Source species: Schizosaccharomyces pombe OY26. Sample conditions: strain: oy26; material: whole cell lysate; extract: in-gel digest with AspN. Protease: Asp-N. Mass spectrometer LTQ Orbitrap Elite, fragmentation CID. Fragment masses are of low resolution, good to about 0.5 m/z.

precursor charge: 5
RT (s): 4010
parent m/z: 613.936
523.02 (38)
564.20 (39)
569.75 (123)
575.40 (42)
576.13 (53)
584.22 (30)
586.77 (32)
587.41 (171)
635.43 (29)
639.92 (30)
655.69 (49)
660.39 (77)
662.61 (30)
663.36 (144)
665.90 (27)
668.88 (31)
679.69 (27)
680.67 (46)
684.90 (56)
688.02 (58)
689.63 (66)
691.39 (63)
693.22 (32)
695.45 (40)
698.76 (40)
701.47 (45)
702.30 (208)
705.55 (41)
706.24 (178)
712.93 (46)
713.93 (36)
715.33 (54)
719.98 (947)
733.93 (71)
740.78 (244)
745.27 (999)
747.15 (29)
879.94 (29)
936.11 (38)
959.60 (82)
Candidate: DLAERGVIQKVDQHSKQAIYTRVPAATA
Confidence: 90%
Lower-ranked matches: none in contention
Modified residues: none
Calculated monoisotopic mass: 3064.6418 Da
Bonds covered: 1 of 27
Source protein: Small ribosomal subunit protein eS25A (rps2502, P79009)
Location: 62-89
Taxon: Schizosaccharomyces pombe
Order not fixed by the main ion series: D1-A26, T27-A28
Annotation: 663.36 (b12^2 or b18-NH3^3), 959.60 (b26^3)